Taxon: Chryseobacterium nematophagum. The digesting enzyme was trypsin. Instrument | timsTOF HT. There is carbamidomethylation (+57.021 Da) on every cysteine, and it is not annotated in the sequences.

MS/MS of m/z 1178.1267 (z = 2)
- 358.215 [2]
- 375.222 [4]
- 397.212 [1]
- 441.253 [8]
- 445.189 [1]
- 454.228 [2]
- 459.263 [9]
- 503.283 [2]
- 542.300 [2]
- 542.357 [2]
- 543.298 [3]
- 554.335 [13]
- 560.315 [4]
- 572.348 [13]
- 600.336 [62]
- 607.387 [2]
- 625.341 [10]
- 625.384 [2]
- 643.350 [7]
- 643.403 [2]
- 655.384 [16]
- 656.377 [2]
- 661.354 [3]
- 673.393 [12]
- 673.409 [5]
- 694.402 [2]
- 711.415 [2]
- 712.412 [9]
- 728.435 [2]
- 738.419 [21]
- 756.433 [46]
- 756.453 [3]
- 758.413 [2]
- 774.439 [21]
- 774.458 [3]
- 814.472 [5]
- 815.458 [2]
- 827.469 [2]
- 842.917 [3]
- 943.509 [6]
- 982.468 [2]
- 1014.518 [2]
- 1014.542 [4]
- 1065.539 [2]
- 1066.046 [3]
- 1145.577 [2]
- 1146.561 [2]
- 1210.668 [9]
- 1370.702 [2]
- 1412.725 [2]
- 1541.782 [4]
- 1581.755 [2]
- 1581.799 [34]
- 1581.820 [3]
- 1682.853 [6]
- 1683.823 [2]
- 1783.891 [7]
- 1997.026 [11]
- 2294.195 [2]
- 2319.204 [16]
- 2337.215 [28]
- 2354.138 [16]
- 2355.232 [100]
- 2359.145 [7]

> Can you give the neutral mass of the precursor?
2354.239 Da, i.e. (m/z − 1.00728) × 2.

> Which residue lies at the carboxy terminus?
Lysine, symbol K.

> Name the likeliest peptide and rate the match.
{"IIMTLTTPNCPVAETLPQEVK": 0.99}

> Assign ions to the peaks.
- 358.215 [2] b3
- 375.222 [4] y3
- 397.212 [1] int. PVAE
- 441.253 [8] b4-H2O
- 445.189 [1] unassigned
- 454.228 [2] int. PQEV
- 459.263 [9] b4
- 503.283 [2] y4
- 542.300 [2] unassigned
- 542.357 [2] unassigned
- 543.298 [3] unassigned
- 554.335 [13] b5-H2O
- 560.315 [4] unassigned
- 572.348 [13] b5
- 600.336 [62] y5
- 607.387 [2] unassigned
- 625.341 [10] unassigned
- 625.384 [2] unassigned
- 643.350 [7] unassigned
- 643.403 [2] unassigned
- 655.384 [16] b6-H2O
- 656.377 [2] unassigned
- 661.354 [3] unassigned
- 673.393 [12] b6
- 673.409 [5] unassigned
- 694.402 [2] unassigned
- 711.415 [2] unassigned
- 712.412 [9] unassigned
- 728.435 [2] unassigned
- 738.419 [21] unassigned
- 756.433 [46] b7-H2O
- 756.453 [3] unassigned
- 758.413 [2] unassigned
- 774.439 [21] b7
- 774.458 [3] unassigned
- 814.472 [5] y7
- 815.458 [2] unassigned
- 827.469 [2] unassigned
- 842.917 [3] unassigned
- 943.509 [6] y8
- 982.468 [2] unassigned
- 1014.518 [2] unassigned
- 1014.542 [4] y9
- 1065.539 [2] unassigned
- 1066.046 [3] unassigned
- 1145.577 [2] b10
- 1146.561 [2] unassigned
- 1210.668 [9] y11
- 1370.702 [2] y12
- 1412.725 [2] b13
- 1541.782 [4] b14
- 1581.755 [2] unassigned
- 1581.799 [34] y14
- 1581.820 [3] unassigned
- 1682.853 [6] y15
- 1683.823 [2] unassigned
- 1783.891 [7] y16
- 1997.026 [11] unassigned
- 2294.195 [2] unassigned
- 2319.204 [16] unassigned
- 2337.215 [28] unassigned
- 2354.138 [16] unassigned
- 2355.232 [100] p
- 2359.145 [7] unassigned